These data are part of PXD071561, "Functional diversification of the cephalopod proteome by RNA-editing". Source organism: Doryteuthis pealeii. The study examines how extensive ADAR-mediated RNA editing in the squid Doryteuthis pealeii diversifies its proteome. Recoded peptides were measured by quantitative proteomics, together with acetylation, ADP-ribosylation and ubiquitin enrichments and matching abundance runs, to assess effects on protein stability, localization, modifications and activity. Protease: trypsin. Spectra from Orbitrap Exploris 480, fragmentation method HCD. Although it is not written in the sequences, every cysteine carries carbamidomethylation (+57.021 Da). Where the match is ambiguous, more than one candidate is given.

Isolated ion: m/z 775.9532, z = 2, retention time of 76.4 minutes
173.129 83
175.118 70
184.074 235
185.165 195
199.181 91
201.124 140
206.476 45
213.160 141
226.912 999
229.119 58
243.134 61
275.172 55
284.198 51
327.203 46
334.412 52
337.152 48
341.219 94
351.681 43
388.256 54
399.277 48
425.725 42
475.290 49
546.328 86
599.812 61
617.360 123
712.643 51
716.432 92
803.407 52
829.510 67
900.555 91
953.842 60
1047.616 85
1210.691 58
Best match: VIQYFALVAASLAGK
Assignment confidence: firm
PTMs: none | Formula: C74H119N17O19 | Mass error: +3.2 ppm | Bond coverage: 11 of 14 | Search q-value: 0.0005 | Measured neutral mass: 1549.892 Da | Order taken from the database: V1-I2, A13-K15
Annotation: a2 (185.17) | b2 (213.16) | y3 (275.17) | int ALV (284.20) | b3 (341.22) | y4 (388.26) | y5 (475.29) | y6 (546.33) | y7 (617.36) | y8 (716.43) | y9 (829.51) | y10 (900.56) | y11 (1047.62) | y12 (1210.69)